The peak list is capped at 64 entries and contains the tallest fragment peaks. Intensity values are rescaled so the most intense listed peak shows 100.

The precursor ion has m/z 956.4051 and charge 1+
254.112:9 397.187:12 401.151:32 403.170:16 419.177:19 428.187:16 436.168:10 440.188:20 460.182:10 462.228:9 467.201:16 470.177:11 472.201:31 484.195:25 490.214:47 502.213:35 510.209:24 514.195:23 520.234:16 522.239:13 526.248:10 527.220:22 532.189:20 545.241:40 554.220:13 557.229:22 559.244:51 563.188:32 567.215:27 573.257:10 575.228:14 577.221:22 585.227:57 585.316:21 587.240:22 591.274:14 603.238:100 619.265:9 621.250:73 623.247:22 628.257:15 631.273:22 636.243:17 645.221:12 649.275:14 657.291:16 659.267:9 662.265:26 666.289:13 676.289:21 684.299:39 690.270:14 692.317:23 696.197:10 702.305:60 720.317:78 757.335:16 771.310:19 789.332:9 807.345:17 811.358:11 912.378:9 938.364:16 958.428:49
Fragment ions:
mz,ion
467.20,y4
554.22,y5
403.17,b4
490.21,b5
621.25,b6
720.32,b7
807.35,b8
472.20,b5-H2O
603.24,b6-H2O
702.31,b7-H2O
789.33,b8-H2O
692.32,a7
938.36,p-H2O
419.18,internal-ETTS
Potential peptides:
1) AETTSMVSM	almost certain, 99%
Explained intensity: 34%
Backbone bonds with an ion: 5 of 8
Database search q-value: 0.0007
Stretches of unproven order: A1-T4

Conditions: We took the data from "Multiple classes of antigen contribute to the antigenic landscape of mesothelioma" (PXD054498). Taxon: Homo sapiens. Conditions of this sample: material: pleural effusion cells; clinical group: epithelioid malignant pleural mesothelioma; extract: HLA class I peptides (W6/32 immunoprecipitation). Protease treatment was omitted before the peptides were measured. The instrument in this experiment was Bruker Daltonics timsTOF series.